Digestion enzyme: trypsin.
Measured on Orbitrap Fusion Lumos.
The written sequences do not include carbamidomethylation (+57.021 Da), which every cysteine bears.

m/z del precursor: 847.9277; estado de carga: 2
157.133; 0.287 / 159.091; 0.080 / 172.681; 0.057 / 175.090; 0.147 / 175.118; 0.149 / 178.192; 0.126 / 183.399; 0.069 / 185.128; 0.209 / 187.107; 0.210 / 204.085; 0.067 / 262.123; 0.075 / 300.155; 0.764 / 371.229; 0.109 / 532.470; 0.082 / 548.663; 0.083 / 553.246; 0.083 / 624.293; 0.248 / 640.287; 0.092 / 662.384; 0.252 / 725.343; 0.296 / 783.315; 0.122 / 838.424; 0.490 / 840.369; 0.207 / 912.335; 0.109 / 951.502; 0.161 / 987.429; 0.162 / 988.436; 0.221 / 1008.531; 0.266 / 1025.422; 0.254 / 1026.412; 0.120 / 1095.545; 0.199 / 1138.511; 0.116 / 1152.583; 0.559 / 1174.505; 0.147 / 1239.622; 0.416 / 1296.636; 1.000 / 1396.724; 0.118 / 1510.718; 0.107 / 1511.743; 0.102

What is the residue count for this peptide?
It has 17 residues.

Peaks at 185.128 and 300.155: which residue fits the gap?
The spacing of 115.027 matches aspartate (D), whose residue mass is 115.027.

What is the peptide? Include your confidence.
ALDVGSGSGILTACFAR - 99%

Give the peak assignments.
- y_13, 1296.636
- b_3, 300.155
- y_11, 1152.583
- y_7, 838.424
- y_12, 1239.622
- y_6, 725.343
- a_2, 157.133
- y_9, 1008.531
- y_5, 624.293
- b_2, 185.128
- y_10, 1095.545
- y_8, 951.502
- y_1, 175.118
- SGIL internal, 371.229
- y_15, 1510.718
- y_4, 553.246